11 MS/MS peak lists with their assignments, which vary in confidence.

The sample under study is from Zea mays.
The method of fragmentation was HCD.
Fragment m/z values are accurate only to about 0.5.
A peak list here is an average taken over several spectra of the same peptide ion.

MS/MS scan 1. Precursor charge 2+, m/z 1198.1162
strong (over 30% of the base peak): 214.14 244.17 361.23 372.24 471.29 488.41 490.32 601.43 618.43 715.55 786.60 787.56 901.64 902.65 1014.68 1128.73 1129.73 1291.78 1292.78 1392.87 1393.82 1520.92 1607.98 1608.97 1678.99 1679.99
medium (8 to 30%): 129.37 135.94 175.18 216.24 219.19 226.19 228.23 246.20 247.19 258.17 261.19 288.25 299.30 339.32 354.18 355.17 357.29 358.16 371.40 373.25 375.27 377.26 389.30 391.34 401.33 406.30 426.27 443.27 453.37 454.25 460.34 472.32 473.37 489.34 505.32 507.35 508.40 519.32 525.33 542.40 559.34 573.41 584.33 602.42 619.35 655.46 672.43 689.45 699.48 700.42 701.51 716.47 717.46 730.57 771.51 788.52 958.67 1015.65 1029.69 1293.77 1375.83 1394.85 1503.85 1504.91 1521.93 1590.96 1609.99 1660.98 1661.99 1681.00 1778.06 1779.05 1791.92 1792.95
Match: FVNEQVASQTYNLDANLSLLR
Confidence in the match: 99%
Close rivals: none
Calculated monoisotopic mass: 2394.2179 Da
Marked peaks: y1 = 175.18; y2 = 288.25; y3 = 401.33; y4 = 488.41; y5 = 601.43; y6 = 715.55; y7 = 786.60; y8 = 901.64; y9 = 1014.68; y10 = 1128.73; y11 = 1291.78; y12 = 1392.87; y13 = 1520.92; y14 = 1607.98; y15 = 1678.99; y16 = 1778.06; b2 = 247.19; b3 = 361.23; b4 = 490.32; b5 = 618.43; b6 = 717.46; b7 = 788.52; y12-NH3 = 1375.83; y13-NH3 = 1503.85; y15-H2O = 1660.98; y15-NH3 = 1661.99; b6-H2O = 699.48; b6-NH3 = 700.42; b7-NH3 = 771.51; a2 = 219.19; a6 = 689.45; y4 13C = 489.34; y5 13C = 602.42; b5 13C = 619.35; b6-NH3 13C = 701.51; y6 13C = 716.47; y7 13C = 787.56; y8 13C = 902.65; y9 13C = 1015.65; y10 13C = 1129.73; y11 13C = 1292.78; y12 13C = 1393.82; y13-NH3 13C = 1504.91; y13 13C = 1521.93; y14 13C = 1608.97; y15 13C = 1679.99; y16 13C = 1779.05

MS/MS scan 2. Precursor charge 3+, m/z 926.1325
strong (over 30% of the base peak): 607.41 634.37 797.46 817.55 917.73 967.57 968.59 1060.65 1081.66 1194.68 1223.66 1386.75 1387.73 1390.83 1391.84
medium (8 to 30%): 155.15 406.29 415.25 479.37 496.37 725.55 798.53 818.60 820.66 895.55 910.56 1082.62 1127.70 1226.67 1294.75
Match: IEVHQPIAGN[+0.9840]YYPVNLGIYVEDGSK
Confidence in the match: 98%
Close rivals: none
Calculated monoisotopic mass: 2775.3756 Da
Marked peaks: y4 = 406.29; y6 = 634.37; y7 = 797.46; y8 = 910.56; y9 = 967.57; y11 = 1194.68; y13 = 1390.83; b4 = 479.37; b5 = 607.41; b7 = 817.55; b10 = 1060.65; b11 = 1223.66; b12 = 1386.75; y7 13C = 798.53; y9 13C = 968.59; b12 13C = 1387.73; y13 13C = 1391.84

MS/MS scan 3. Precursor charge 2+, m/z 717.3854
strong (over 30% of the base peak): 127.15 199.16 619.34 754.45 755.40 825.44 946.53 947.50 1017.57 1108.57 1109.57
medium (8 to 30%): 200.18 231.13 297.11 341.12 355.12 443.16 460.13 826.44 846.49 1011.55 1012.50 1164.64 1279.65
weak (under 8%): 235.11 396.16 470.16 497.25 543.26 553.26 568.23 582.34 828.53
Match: GPDFATIINSVTAK
Confidence in the match: 90%
Close rivals: none
Calculated monoisotopic mass: 1432.7562 Da
Marked peaks: y6 = 619.34; y9 = 946.53; y10 = 1017.57; y11 = 1164.64; y12 = 1279.65; y8-NH3 = 828.53; b5-H2O = 470.16; a2 = 127.15; a5 = 460.13; y9 13C = 947.50

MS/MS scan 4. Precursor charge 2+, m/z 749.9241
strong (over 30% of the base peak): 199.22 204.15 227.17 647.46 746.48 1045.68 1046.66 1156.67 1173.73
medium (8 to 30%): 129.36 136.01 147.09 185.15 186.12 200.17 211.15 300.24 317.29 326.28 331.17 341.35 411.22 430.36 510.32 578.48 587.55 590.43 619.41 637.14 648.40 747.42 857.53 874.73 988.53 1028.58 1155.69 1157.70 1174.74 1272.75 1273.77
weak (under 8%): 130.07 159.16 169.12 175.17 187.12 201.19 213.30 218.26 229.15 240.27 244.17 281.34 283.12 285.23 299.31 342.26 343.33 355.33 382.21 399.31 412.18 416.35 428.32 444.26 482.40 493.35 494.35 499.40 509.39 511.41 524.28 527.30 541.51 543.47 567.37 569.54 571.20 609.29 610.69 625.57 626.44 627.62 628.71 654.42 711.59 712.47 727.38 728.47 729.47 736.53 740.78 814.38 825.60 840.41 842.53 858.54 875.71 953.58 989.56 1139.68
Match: ILVQGNQVGC[+57.0215]LLGK
Confidence in the match: 99%
Close rivals: none
Calculated monoisotopic mass: 1497.8337 Da
Marked peaks: y1 = 147.09; y2 = 204.15; y3 = 317.29; y4 = 430.36; y5 = 590.43; y6 = 647.46; y7 = 746.48; y8 = 874.73; y9 = 988.53; y10 = 1045.68; y11 = 1173.73; y11^2 = 587.55; y12 = 1272.75; y12^2 = 637.14; b2 = 227.17; b3 = 326.28; b5 = 511.41; y1-NH3 = 130.07; y2-H2O = 186.12; y3-H2O = 299.31; y3-NH3 = 300.24; y7-H2O = 728.47; y7-NH3 = 729.47; y8-NH3 = 857.53; y10-NH3 = 1028.58; y11-H2O = 1155.69; y11-NH3 = 1156.67; b5-H2O = 493.35; b7-NH3 = 736.53; a2 = 199.22; y6 13C = 648.40; y7 13C = 747.42; y8-NH3 13C = 858.54; y8 13C = 875.71; y9 13C = 989.56; y10 13C = 1046.66; y11-NH3 13C = 1157.70; y11 13C = 1174.74; y12 13C = 1273.77

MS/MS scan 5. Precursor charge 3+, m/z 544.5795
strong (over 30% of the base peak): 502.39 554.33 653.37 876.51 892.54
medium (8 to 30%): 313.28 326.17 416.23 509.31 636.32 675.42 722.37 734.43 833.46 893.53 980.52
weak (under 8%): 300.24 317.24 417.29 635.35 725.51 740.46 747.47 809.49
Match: GHMNNVSC[+57.0215]VMFHAK
Confidence in the match: 90%
Close rivals: none
Calculated monoisotopic mass: 1630.7167 Da
Marked peaks: y4 = 502.39; y5^2 = 317.24; y7 = 892.54; b3 = 326.17; b5 = 554.33; b6 = 653.37; b7 = 740.46; b6-H2O = 635.35; b6-NH3 = 636.32; b7-H2O = 722.37; b13-H2O^2 = 734.43; y7 13C = 893.53

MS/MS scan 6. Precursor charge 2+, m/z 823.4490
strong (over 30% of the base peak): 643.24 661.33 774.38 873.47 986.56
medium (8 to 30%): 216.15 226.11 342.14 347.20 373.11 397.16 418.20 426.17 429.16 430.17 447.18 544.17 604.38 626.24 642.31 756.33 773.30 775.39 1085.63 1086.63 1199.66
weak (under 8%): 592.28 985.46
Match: GGGFQNVLVIGADALSK
Confidence in the match: 99%
Close rivals: none
Calculated monoisotopic mass: 1644.8835 Da
Marked peaks: y3 = 347.20; y4 = 418.20; y6 = 604.38; y7 = 661.33; y8 = 774.38; y9 = 873.47; y10 = 986.56; y11 = 1085.63; y12 = 1199.66; b5 = 447.18; b8 = 773.30; b10 = 985.46; y2-H2O = 216.15; y12-NH3^2 = 592.28; b5-H2O = 429.16; b6-NH3 = 544.17; b7-H2O = 642.31; b7-NH3 = 643.24; b8-NH3 = 756.33; y8 13C = 775.39; y11 13C = 1086.63

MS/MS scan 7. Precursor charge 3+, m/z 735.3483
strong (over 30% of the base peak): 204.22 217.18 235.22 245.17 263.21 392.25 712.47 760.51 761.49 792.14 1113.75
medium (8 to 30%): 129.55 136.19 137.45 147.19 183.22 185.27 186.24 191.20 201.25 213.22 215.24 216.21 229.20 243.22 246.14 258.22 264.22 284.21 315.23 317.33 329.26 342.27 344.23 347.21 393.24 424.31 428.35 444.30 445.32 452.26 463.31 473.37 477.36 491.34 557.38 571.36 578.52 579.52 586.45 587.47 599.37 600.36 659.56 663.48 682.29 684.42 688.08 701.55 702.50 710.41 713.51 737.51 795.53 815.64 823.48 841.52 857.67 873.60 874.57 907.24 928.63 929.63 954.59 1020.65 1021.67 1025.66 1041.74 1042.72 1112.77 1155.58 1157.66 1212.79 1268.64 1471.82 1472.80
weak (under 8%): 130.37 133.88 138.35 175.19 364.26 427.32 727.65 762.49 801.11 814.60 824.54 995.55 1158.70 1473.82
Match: FDEVLEPGC[+57.0215]HFLPWC[+57.0215]IGK
Confidence in the match: 99%
Close rivals: none
Calculated monoisotopic mass: 2203.0231 Da
Marked peaks: y1 = 147.19; y2 = 204.22; y3 = 317.33; y4 = 477.36; y5 = 663.48; y6 = 760.51; y7 = 873.60; y8 = 1020.65; y9 = 1157.66; y10^2 = 659.56; y11^2 = 688.08; y12 = 1471.82; y13^2 = 801.11; y14^2 = 857.67; y15^2 = 907.24; b2 = 263.21; b3 = 392.25; b4 = 491.34; y12-H2O^2 = 727.65; y13-H2O^2 = 792.14; b2-H2O = 245.17; a2 = 235.22; a3 = 364.26; a4 = 463.31; b3 13C = 393.24; y6 13C = 761.49; y7 13C = 874.57; y8 13C = 1021.67; y9 13C = 1158.70; y12 13C = 1472.80

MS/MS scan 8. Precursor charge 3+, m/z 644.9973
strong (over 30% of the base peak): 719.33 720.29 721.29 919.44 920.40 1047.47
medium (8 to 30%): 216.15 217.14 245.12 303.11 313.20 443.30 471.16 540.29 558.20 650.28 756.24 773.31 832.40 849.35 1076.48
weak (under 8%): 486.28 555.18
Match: IEDLSSQLQAQAAQQFR
Confidence in the match: 90%
Close rivals: none
Calculated monoisotopic mass: 1931.9701 Da
Marked peaks: y6 = 720.29; y8 = 919.44; y9 = 1047.47; b4 = 471.16; b5 = 558.20; b7 = 773.31; b5-H2O = 540.29; b7-NH3 = 756.24; y6 13C = 721.29; y8 13C = 920.40

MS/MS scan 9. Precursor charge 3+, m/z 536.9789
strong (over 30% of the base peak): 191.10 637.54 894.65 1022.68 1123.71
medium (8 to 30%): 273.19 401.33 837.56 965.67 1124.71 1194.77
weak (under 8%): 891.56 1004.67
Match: FAVPATGAGSLHVLLR
Confidence in the match: 99%
Close rivals: none
Calculated monoisotopic mass: 1607.9148 Da
Marked peaks: y3 = 401.33; y5 = 637.54; y7 = 837.56; y8 = 894.65; y9 = 965.67; y10 = 1022.68; y11 = 1123.71; y12 = 1194.77; y10-H2O = 1004.67; a2 = 191.10; y11 13C = 1124.71

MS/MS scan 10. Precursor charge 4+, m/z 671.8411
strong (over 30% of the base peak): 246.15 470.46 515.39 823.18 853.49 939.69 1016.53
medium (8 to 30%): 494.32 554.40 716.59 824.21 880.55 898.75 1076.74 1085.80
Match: GTVVHGPHGPTPTSQYEHSSIPATVK
Confidence in the match: 60%
Close rivals: none
Marked peaks: y2 = 246.15; y5 = 515.39; y15^2 = 823.18; b5 = 494.32; b21^2 = 1085.80; b21-H2O^2 = 1076.74; b10^2 or y9^2 = 470.46; y9 or b10 = 939.69

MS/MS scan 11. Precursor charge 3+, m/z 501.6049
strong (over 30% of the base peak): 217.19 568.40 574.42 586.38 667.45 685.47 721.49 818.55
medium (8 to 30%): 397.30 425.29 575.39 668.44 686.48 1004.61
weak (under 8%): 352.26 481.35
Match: FITHSVPFAEINK
Confidence in the match: 90%
Close rivals: none
Calculated monoisotopic mass: 1501.7929 Da | Protein's organism: Zea mays
Marked peaks: y5 = 574.42; y6 = 721.49; y7 = 818.55; y9 = 1004.61; b5 = 586.38; b6 = 685.47; y6-H2O^2 = 352.26; b4-H2O = 481.35; b5-H2O = 568.40; b6-H2O = 667.45; y5 13C = 575.39; b6-H2O 13C = 668.44; b6 13C = 686.48